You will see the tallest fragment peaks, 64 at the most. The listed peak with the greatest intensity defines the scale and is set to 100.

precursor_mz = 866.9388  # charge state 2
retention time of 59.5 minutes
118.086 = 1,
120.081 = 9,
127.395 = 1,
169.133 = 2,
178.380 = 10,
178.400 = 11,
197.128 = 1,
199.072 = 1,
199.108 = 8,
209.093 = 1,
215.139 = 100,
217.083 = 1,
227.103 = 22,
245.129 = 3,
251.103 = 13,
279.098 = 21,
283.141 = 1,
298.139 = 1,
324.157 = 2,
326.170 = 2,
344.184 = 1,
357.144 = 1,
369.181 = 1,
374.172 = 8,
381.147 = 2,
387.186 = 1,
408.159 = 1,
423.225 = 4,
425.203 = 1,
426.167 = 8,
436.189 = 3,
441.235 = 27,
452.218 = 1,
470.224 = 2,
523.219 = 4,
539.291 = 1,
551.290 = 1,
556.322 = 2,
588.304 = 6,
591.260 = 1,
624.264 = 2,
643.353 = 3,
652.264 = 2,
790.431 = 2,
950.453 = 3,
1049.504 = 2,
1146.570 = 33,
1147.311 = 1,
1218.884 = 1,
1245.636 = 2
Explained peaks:
ion	m/z
y5	556.322
y6	643.353
y7	790.431
y8	950.453
y9	1049.504
y10	1146.570
y11	1245.636
b4	387.186
y5-17	539.291
b4-18	369.181
b5-18	470.224
imm F	120.081
Best candidate: LGTDTVPVC[Carbamidomethyl]FSPANVR (confidence 0.98)
Modifications: carbamidomethylation on C9; Elemental formula: C75H121N21O24S; Mass error: +0.9 ppm; Protein: Leucine-rich repeat-containing protein 15 (LRRC15, Q8TF66); Position in protein: 445-460; Species: Homo sapiens; Measured neutral mass: 1731.863 Da; Stretches of unproven order: L1-D4, P12-R16

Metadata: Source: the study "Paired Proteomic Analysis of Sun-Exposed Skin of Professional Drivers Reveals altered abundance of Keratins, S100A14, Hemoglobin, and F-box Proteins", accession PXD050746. Sample origin: Homo sapiens. Experimental condition: material: facial skin (microdermabrasion sample). Protein digestion was performed with trypsin. Instrument: Orbitrap Fusion Lumos, HCD.